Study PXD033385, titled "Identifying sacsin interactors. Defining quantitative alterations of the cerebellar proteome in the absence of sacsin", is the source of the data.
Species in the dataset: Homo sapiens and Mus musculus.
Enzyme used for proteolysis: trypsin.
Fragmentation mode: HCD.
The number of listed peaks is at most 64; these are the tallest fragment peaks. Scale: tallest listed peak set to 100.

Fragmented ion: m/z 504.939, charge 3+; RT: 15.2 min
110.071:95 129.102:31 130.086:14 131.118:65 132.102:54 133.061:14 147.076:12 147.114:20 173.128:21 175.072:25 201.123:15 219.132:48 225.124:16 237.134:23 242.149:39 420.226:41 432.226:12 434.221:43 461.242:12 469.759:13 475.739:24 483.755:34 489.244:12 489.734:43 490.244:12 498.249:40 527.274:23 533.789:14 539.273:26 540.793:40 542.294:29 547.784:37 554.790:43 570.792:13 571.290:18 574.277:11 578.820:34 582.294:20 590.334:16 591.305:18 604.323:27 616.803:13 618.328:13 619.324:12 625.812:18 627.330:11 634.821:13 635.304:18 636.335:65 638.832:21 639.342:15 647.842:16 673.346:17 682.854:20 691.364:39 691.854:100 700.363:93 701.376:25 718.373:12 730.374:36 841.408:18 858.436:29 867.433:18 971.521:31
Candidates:
1. IQDAHRLHHVSSL: almost certain, 99%
Mods: none
Elemental formula: C65H105N23O19
Bond coverage: 8 of 12
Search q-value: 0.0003
Observed mass: 1511.795 Da
Termini: one end was not made by the enzyme
Fragment ions:
110.07,immonium H
132.10,y1
147.08,internal-SS-CO
175.07,internal-SS
201.12,y2-H2O
219.13,y2
225.12,b2-NH3
237.13,internal-HV
242.15,b2
542.29,y5
554.79,b9++
578.82,y10++
604.32,b10++
627.33,y11-H2O++
636.34,y11++
638.83,b11-H2O++
647.84,b11++
682.85,b12-NH3++
691.36,b12++
691.85,y12-NH3++
700.36,y12++
971.52,b8